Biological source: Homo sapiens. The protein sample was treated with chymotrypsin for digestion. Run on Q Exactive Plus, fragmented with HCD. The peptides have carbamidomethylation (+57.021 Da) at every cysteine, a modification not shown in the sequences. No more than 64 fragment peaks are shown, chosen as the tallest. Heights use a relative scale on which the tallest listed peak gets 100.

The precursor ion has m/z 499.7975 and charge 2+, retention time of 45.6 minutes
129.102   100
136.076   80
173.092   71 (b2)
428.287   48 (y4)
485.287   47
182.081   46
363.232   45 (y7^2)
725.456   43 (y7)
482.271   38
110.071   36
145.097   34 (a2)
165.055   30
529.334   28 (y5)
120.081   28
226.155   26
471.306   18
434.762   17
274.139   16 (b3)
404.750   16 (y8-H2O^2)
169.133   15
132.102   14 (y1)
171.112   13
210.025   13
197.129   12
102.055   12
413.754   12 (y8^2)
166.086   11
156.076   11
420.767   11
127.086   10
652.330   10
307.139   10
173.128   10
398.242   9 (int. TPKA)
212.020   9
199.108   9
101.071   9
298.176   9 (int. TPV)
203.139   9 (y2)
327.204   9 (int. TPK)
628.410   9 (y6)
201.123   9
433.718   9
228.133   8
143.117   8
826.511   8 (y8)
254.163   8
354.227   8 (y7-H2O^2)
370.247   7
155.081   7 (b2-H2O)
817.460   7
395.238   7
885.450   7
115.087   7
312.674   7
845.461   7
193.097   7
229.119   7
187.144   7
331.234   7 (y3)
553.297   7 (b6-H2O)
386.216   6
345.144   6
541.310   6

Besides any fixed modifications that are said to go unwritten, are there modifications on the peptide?
Negative.

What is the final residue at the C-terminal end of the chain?
Leucine or isoleucine, symbol L/I.

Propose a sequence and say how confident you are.
TATPVTPKAL [99%]

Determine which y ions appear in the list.
y1, y2, y3, y4, y5, y6, y7 and y8.

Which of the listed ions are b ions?
b2 and b3.

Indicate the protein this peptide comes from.
F-box only protein 41 (FBXO41, Q8TF61), residues 803 to 812.